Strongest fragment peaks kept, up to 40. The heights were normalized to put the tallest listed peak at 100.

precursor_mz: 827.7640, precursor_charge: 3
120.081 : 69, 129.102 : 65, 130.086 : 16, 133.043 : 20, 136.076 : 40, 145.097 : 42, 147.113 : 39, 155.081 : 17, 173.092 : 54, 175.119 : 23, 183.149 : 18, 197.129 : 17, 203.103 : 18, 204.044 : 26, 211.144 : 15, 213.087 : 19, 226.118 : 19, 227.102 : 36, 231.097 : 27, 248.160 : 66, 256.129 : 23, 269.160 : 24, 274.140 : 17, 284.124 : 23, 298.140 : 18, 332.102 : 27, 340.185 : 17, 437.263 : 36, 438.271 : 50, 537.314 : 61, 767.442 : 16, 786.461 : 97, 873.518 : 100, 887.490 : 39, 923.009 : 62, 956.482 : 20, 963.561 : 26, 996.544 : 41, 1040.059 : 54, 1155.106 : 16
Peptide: TATESFASDPILYRP[+15.9949]VAVALDTK (confidence 20%) or TATESFASDP[+15.9949]ILYRPVAVALDTK (confidence 15%)
Positional isomers that this scan does not fully resolve.
Ion assignments, assuming the first: 120.081 -> F immonium; 129.102 -> y1-H2O; 130.086 -> y1-NH3; 136.076 -> Y immonium; 145.097 -> a2; 147.113 -> y1; 155.081 -> b2-H2O; 173.092 -> b2; 183.149 -> int. PI-CO; 203.103 -> int. TE-CO; 211.144 -> int. PI; 213.087 -> int. DP; 231.097 -> int. TE; 248.160 -> y2; 256.129 -> b3-H2O; 274.140 -> b3; 786.461 -> y14^2+; 887.490 -> y16^2+; 923.009 -> y17^2+; 996.544 -> y18^2+; 1040.059 -> y19^2+; 1155.106 -> y21^2+

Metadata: The analysed material came from Homo sapiens. Sample conditions: strain: LX-2; material: hepatic stellate cell lysate (in vitro labeling); comparison: 10 µM DP-PT probe versus 10 µM DP-PT probe plus 50 µM DP. Cleavage enzyme: trypsin. Fragment spectra were generated by HCD and measured on Q Exactive.